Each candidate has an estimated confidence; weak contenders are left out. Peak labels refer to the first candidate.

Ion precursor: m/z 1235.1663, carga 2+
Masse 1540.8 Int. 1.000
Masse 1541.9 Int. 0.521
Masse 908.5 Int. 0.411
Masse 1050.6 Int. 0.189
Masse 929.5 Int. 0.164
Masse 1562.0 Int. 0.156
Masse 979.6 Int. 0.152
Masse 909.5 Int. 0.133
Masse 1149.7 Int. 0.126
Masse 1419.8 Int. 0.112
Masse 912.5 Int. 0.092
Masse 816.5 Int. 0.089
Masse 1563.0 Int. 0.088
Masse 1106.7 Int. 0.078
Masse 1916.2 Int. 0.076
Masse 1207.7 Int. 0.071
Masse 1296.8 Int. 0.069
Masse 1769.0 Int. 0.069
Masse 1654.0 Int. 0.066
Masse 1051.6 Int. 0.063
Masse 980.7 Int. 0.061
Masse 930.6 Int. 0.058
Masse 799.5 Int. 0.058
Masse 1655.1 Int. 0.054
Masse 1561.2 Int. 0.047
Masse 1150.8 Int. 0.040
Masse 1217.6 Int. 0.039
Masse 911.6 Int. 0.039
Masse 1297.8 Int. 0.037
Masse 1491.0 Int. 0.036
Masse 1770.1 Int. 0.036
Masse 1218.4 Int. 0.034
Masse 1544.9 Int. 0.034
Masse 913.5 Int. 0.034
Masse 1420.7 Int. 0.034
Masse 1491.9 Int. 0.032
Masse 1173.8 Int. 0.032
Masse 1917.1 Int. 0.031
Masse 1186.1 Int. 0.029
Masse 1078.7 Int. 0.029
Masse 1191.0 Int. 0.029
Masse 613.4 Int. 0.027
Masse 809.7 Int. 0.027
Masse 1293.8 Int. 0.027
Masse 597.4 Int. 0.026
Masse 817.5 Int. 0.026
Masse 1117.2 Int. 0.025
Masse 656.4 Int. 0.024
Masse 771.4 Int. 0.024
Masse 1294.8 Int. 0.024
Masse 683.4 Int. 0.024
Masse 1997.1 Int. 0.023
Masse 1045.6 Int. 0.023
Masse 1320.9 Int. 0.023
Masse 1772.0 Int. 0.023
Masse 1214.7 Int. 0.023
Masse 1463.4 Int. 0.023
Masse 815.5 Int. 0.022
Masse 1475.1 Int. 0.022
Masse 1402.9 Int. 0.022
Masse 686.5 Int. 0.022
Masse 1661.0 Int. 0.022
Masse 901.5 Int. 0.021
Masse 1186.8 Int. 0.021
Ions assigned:
908.5,y8
979.6,y9 +A
1050.6,y10 +A
1149.7,y11 +V
1296.8,y12 +F
1540.8,y14 +PF
1654.0,y15 +I
1769.0,y16 +D
1916.2,y17 +F
816.5,b8
929.5,b9 +I
1173.8,b11 +PF
1320.9,b12 +F
1419.8,b13 +V
1491.0,b14 +A
1562.0,b15 +A
1772.0,b17 +PL
683.4,b7-H2O
799.5,b8-NH3
911.6,b9-H2O
912.5,b9-NH3
1402.9,b13-NH3
1544.9,b15-NH3
817.5,b8 13C
909.5,y8 13C
913.5,b9-NH3 13C
930.6,b9 13C
980.7,y9 13C
1051.6,y10 13C
1150.8,y11 13C
1297.8,y12 13C
1420.7,b13 13C
1491.9,b14 13C
1541.9,y14 13C
1563.0,b15 13C
1655.1,y15 13C
1770.1,y16 13C
1917.1,y17 13C
Likeliest peptide: AILANAFDIPFFVAAPLSTFDTK, 0.90
Theoretical neutral mass: 2468.2991 Da | Mass error: +7.7 ppm | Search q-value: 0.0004 | From protein: Methylthioribose-1-phosphate isomerase (mtnA, O31662) | Location: 258-280 | Organism: Bacillus subtilis | Stretches of unproven order: A1-A6, P10-F11, P16-L17, S18-K23

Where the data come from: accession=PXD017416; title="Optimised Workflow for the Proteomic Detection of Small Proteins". The sample was obtained from Bacillus subtilis subsp. subtilis str. 168. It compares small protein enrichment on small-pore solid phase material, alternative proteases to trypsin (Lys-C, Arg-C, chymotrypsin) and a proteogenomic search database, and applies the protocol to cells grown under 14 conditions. Sample details: strain: 168 trp+; material: cells (intracellular proteins); extract: Lys-C digest; method: LTQ Orbitrap Elite, CID. The protein sample was treated with trypsin for digestion. Fragmentation used: CID. Fragments were measured at unit resolution, so match them within 0.5 m/z.